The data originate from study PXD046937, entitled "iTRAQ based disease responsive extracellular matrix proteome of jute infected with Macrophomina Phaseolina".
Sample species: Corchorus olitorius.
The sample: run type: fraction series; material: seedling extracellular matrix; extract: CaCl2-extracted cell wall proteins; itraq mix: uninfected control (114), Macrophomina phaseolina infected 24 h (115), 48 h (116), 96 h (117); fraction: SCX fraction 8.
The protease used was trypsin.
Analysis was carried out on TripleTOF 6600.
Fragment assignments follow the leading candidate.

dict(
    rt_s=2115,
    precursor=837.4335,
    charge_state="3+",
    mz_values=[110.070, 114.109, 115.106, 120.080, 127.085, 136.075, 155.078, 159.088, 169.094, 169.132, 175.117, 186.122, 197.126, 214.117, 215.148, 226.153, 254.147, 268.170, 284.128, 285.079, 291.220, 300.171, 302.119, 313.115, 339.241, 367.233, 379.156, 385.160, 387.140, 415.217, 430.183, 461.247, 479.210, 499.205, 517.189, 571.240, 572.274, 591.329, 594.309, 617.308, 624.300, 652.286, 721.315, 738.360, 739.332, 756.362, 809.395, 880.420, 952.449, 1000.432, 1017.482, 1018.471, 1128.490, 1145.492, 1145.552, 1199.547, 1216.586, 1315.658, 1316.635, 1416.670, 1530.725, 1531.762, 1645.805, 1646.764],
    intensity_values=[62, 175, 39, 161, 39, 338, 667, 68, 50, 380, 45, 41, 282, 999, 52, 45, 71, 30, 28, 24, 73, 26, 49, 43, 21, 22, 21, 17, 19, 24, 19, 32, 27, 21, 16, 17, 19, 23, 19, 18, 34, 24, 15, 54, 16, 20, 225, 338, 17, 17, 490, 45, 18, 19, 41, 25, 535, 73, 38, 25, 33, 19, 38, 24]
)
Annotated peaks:
175.117: y1+ +R
461.247: y4+ +ANT
624.300: y5+ +Y
738.360: y6+ +N
809.395: y7+ +A
880.420: y8+ +A
1017.482: y9+ +H
1145.552: y10+ +Q
1216.586: y11+ +A
1315.658: y12+ +V
1416.670: y13+ +T
1530.725: y14+ +N
1645.805: y15+ +D
214.117: b2+ +VN
721.315: y6-NH3+
1000.432: y9-NH3+
1128.490: y10-NH3+
1199.547: y11-NH3+
186.122: a2+
127.085: int(GP-CO)
155.078: int(GP)
169.132: int(PV-CO)
197.126: int(PV)
254.147: int(VGP)
300.171: int(IW)
367.233: int(GPVI)
110.070: immonium H
136.075: immonium Y
1018.471: y9+ M+1
Peptide: VNVGPVIWDNTVAQHAANYANTR
Chance of being right: 90%
Molecular formula: C110H168N34O34; Theoretical neutral mass: 2509.2462 Da; Mass error: +12.9 ppm; Share of listed intensity explained: 80%; Backbone bonds with an ion: 14 of 22; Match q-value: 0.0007; Species: Corchorus olitorius; Neutral mass: 2509.279 Da; Order taken from the database: V1-N2, V3-W8, A20-T22